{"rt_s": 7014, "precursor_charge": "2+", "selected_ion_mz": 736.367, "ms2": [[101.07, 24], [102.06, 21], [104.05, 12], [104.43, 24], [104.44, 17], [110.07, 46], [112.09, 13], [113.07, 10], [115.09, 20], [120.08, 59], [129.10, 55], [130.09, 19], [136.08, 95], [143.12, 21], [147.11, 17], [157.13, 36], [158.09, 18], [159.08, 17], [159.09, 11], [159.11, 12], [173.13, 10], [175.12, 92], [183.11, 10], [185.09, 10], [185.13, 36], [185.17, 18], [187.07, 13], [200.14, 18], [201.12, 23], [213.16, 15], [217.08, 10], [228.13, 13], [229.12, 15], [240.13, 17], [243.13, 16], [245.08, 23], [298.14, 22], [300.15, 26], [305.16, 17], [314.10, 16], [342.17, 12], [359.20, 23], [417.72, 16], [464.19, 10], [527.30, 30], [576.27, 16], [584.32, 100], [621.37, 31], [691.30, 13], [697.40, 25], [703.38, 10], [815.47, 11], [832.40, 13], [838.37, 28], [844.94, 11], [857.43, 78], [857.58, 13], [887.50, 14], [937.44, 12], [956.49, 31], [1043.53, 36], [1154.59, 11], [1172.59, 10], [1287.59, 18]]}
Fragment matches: immonium E = 102.06, immonium R-NH3 = 112.09, a2 = 157.13, y1-NH3 = 158.09, y1 = 175.12, b2 = 185.13, b3 = 300.15, y3-NH3 = 342.17, y3 = 359.20, y5 = 527.30, y6 = 584.32, y7 = 697.40, y8 = 857.43, y9 = 956.49, y10 = 1043.53, y11 = 1172.59, y12 = 1287.59
Assignment: LADESVC[+57.0215]IGPAPSR
Confidence: confident
Formula: C61H102N18O22S | Monoisotopic mass: 1470.7137 Da | Matched intensity: 39% | Bonds covered: 10 of 13 | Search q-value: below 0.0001 | Observed mass: 1470.719 Da | Order taken from the database: L1-A2, P10-A11, P12-S13

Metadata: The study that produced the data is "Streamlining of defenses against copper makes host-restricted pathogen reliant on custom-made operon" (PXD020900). Sample organism: Bordetella bronchiseptica. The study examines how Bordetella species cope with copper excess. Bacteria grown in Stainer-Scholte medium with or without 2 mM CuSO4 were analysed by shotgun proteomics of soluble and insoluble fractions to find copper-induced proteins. Recorded for this sample: material: cells; medium: Stainer-Scholte medium. The protease here was trypsin. The spectra were recorded on Q Exactive.